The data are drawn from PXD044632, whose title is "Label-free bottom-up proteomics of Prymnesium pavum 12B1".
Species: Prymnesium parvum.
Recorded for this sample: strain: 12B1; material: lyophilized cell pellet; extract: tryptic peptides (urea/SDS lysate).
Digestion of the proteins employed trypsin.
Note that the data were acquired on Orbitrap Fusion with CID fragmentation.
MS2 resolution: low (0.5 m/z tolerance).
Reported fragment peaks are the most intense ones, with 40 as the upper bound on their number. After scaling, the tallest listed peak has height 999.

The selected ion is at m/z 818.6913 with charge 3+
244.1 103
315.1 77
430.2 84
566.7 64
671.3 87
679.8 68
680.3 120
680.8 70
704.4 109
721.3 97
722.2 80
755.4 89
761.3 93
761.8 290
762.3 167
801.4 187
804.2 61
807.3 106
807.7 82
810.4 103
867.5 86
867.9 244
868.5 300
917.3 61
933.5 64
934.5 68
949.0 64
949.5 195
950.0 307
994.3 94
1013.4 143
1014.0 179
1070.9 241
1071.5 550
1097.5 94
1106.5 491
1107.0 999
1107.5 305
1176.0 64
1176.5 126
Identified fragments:
- 994.3: y9
- 566.7: y10++ +H
- 680.3: y12++ +QV
- 761.8: y13++ +Y
- 867.5: y15++ +VL
- 949.0: y16++ +Y
- 1013.4: y17++ +Q
- 1070.9: y18++ +D
- 1106.5: y19++ +A
- 244.1: b2 +NE
- 315.1: b3 +A
- 430.2: b4 +D
- 721.3: b6 +QY
- 933.5: b8 +VL
- 704.4: b6-NH3
Matches:
- NEADQYVLYQVHSDNSQC(cam)AGR [strong]
Calculated mass: 2453.0666 Da | Bonds covered: 9 of 20 | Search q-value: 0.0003 | Protein: Amine oxidase (AB1Y20_009129, A0AB34JZH2) | Protein positions: 214-234 | Residues whose order the peaks leave open: N1-E2, V7-L8, Q10-V11, S13-R21